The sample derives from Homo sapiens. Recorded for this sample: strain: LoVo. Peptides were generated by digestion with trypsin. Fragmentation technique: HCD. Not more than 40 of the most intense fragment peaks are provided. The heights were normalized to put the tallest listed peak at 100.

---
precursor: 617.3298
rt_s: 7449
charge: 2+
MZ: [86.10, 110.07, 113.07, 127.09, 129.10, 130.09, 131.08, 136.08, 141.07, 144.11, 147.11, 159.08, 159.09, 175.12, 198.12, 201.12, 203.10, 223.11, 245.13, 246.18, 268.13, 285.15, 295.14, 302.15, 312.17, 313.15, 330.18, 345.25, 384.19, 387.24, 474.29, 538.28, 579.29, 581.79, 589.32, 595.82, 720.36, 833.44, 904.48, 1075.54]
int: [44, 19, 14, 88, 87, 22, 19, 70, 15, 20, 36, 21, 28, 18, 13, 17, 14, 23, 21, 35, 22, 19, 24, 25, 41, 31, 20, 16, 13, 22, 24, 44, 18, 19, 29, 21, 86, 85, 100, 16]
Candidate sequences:
1. (+43.01)-GTKALMDEVVK (confidence 85%)
2. GTK(+43.01)ALMDEVVK (confidence 10%)
The fragments leave the site open.
Mods: carbamylation on the N-terminus
Precursor error: +1.3 ppm
Explained intensity: 53%
Protein match: Phosphoglycerate kinase 1 (PGK1, P00558)
Position in protein: 351-361
Protein's organism: Homo sapiens
What each peak is (best match):
imm L/I	86.10
y1-H2O	129.10
y1-NH3	130.09
y1	147.11
int LM	245.13
y2	246.18
b3-H2O	312.17
b3-NH3	313.15
b3	330.18
y3	345.25
b4-NH3	384.19
y4	474.29
y5	589.32
y6	720.36
y7	833.44
y8	904.48